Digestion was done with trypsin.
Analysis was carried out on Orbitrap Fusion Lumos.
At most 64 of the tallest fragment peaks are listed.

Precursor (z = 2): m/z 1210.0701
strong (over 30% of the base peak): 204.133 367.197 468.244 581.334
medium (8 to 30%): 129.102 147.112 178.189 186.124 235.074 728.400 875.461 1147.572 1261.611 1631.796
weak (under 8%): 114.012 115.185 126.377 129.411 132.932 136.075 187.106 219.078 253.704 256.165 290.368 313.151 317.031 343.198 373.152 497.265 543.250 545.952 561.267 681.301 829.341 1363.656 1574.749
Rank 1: GVVSM(ox)ANNGPNTNGSQFFITYGK
Estimated probability: 0.99
Other possibilities: none
Mods: oxidation on M5 | Formula: C105H159N29O35S | Calculated monoisotopic mass: 2418.1274 Da | Mass error: -0.7 ppm | Backbone bonds with an ion: 12 of 22 | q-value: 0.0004 | Neutral mass: 2418.126 Da | Residues whose order the peaks leave open: G1-V3, M5-A6, N7-T12, G14-Q16
Fragment assignments:
  468.244 y4
  204.133 y2
  367.197 y3
  581.334 y5
  728.400 y6
  875.461 y7
  129.102 a2
  1147.572 y10
  147.112 y1
  1261.611 y11
  235.074 internal SM(ox)
  186.124 y2-H2O
  829.341 b9-NH3
  219.078 internal M(ox)A
  313.151 internal PNT
  187.106 y2-NH3
  543.250 b6-H2O
  136.075 imm(Y)
  561.267 b6
  343.198 b4
  256.165 b3